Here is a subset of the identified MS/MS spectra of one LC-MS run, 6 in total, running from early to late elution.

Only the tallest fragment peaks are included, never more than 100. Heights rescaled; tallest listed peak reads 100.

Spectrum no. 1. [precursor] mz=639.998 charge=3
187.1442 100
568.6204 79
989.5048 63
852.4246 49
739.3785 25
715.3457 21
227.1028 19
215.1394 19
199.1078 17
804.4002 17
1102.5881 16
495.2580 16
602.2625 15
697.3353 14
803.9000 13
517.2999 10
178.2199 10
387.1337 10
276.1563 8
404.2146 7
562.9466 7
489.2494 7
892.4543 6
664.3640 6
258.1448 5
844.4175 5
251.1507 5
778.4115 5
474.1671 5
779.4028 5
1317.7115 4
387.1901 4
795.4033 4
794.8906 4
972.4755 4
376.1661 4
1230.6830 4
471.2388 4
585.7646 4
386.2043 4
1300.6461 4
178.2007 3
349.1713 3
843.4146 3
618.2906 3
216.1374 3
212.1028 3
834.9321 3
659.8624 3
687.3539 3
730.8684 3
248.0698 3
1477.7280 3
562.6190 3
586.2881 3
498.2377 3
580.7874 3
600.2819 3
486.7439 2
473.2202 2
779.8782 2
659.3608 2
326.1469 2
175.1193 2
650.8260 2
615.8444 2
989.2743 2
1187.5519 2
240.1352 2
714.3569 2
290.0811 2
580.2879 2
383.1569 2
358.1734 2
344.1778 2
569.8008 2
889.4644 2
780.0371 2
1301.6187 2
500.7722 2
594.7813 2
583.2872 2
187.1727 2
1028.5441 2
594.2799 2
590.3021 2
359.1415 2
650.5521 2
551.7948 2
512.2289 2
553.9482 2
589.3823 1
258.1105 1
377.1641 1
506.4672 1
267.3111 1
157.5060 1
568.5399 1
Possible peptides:
1) TLPEC[+57.0215]SKLPNNFLQEK: 99%
Monoisotopic mass: 1916.9666 Da; Matched intensity: 80%; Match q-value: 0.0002
Matched peaks:
187.14 → a2
199.11 → PE-CO internal
212.10 → PN internal
215.14 → b2
227.10 → PE internal
248.07 → C[+57.0215]S internal
258.11 → QE internal
258.14 → y2-H2O
276.16 → y2
290.08 → EC[+57.0215] internal
326.15 → PNN internal
376.17 → C[+57.0215]SK internal
386.20 → y3-H2O
387.13 → PEC[+57.0215] internal
387.19 → y3-NH3
404.21 → y3
474.17 → PEC[+57.0215]S internal
486.74 → y8-NH3++
489.25 → C[+57.0215]SKL internal
495.26 → y8++
517.30 → y4
551.79 → y9++
568.62 → y14+++
602.26 → PEC[+57.0215]SK internal
615.84 → y10++
659.36 → y11++
659.86 → y11++ isotope
664.36 → y5
714.36 → PNNFLQ internal
715.35 → PEC[+57.0215]SKL internal
730.87 → y12-NH3++
739.38 → y12++
778.41 → y6
794.89 → y13-H2O++
803.90 → y13++
804.40 → y13++ isotope
843.41 → y14-H2O++
852.42 → y14++
892.45 → y7
972.48 → y8-NH3
989.50 → y8
1102.59 → y9
1230.68 → y10
1317.71 → y11
1477.73 → y12

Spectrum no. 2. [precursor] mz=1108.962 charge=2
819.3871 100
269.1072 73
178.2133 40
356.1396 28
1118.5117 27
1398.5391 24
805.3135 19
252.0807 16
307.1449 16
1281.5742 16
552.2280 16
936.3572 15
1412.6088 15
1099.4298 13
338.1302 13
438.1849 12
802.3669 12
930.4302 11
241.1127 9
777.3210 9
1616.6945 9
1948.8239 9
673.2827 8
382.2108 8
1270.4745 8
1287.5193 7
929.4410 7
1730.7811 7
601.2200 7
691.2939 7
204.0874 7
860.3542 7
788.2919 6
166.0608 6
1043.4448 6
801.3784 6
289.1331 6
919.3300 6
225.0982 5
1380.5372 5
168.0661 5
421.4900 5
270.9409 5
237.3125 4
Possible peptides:
1) MHSMNGFMYGNQPGLNMC[+57.0215]K: 99%
Monoisotopic mass: 2215.9094 Da; Matched intensity: 76%; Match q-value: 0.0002
Matched peaks:
225.10 → HS internal
241.11 → a2
269.11 → b2
289.13 → y2-H2O
307.14 → y2
338.13 → b3-H2O
356.14 → b3
382.21 → PGLN internal
438.18 → y3
552.23 → y4
601.22 → b5
673.28 → PGLNMC[+57.0215] internal
777.32 → a7
788.29 → b7-NH3
802.37 → y7-NH3
805.31 → b7
819.39 → y7
919.33 → b8-NH3
936.36 → b8
1043.44 → y18++
1118.51 → y10
1270.47 → b11
1281.57 → y11
1380.54 → b12-H2O
1398.54 → b12
1412.61 → y12
1616.69 → y14
1948.82 → y17

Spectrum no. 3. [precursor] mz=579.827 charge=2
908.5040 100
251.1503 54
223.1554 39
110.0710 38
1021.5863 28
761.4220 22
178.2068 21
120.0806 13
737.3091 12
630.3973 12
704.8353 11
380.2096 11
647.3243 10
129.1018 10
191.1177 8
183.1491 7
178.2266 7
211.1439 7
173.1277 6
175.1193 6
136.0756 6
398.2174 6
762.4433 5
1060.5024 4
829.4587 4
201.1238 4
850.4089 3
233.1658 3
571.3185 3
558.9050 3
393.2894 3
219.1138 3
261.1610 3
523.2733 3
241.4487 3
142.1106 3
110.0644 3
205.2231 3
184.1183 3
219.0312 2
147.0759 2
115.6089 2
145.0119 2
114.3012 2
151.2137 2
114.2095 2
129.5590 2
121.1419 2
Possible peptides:
1) HLFMGVVSLR: 99%
Monoisotopic mass: 1157.6379 Da; Matched intensity: 64%; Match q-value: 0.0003
Matched peaks:
110.07 → imm(H)
120.08 → imm(F)
173.13 → SL-CO internal
175.12 → y1
201.12 → SL internal
223.16 → a2
233.17 → LF-CO internal
251.15 → b2
261.16 → LF internal
380.21 → b3-H2O
398.22 → b3
571.32 → p-NH3++
630.40 → y6
908.50 → y8
1021.59 → y9

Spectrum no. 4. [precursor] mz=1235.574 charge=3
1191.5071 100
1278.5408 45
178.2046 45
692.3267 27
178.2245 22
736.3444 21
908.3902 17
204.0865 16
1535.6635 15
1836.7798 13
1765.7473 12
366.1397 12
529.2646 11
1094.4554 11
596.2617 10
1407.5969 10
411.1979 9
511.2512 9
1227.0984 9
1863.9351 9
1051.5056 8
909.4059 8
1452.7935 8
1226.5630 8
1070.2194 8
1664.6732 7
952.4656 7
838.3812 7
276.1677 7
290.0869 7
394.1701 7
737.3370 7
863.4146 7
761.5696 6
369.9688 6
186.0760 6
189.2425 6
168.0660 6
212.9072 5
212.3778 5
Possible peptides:
1) ADDKVYPGQQYTYLLLATEEQSPGEGDSNC[+57.0215]VTR: 90%
Monoisotopic mass: 3703.6948 Da; Matched intensity: 56%; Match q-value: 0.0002
Matched peaks:
276.17 → y2
411.20 → PGQQ internal
511.25 → b5-H2O
529.26 → b5
596.26 → y11++
692.33 → b6
736.34 → y6
908.39 → y8
1094.46 → y10
1191.51 → y11
1278.54 → y12
1535.66 → y14
1664.67 → y15
1765.75 → y16
1836.78 → y17

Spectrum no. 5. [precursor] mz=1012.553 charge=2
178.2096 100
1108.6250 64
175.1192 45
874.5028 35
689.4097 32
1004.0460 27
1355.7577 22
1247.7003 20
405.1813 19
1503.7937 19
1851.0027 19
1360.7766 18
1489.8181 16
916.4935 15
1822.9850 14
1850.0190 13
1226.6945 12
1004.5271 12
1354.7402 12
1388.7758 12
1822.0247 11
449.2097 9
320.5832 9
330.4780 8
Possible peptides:
1) FEQLELRPVLYNYLAR: 90%
Monoisotopic mass: 2023.0891 Da; Matched intensity: 56%; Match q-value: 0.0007
Matched peaks:
175.12 → y1
405.18 → b3
689.41 → y11++
874.50 → y14++
916.49 → b7
1004.05 → p-NH3++
1108.63 → y9
1247.70 → y10-NH3
1360.78 → y11-NH3
1388.78 → b11
1489.82 → y12-NH3
1850.02 → b15

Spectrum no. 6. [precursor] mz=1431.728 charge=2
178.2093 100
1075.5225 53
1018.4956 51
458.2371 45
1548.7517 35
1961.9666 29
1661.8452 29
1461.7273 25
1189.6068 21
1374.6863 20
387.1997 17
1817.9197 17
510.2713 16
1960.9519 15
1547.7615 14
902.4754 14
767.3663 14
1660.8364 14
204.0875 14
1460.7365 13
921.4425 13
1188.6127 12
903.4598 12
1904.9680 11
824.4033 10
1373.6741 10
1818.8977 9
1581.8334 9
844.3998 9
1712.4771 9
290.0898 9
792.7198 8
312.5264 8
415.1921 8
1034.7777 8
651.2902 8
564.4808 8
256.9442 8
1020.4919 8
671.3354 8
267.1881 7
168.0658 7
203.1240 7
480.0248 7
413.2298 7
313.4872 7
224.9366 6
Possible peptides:
1) AGAAGSLLNFGSGVLSSGQLGPPGPPDAPDR: 90%
Monoisotopic mass: 2861.4308 Da; Matched intensity: 44%; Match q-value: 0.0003
Matched peaks:
387.20 → y3
415.19 → b6
458.24 → y4
510.27 → b7-H2O
767.37 → y7
824.40 → y8
902.48 → b10
921.44 → y9
1018.50 → y10
1075.52 → y11
1188.61 → y12
1373.67 → y14
1460.74 → y15
1547.76 → y16
1660.84 → y17
1960.95 → y21
1961.97 → y21 isotope

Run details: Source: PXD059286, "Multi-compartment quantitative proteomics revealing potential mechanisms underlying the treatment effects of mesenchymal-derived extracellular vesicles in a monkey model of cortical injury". Organism(s): Macaca mulatta. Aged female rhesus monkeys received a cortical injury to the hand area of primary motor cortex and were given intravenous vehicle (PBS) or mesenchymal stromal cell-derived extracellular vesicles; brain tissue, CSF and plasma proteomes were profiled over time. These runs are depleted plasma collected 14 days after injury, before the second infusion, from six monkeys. Sample conditions: material: depleted plasma; health: cortical injury of primary motor cortex; time: 14 days after injury (before second infusion). The digestion used trypsin. Run on Orbitrap Fusion Lumos, fragmented with HCD.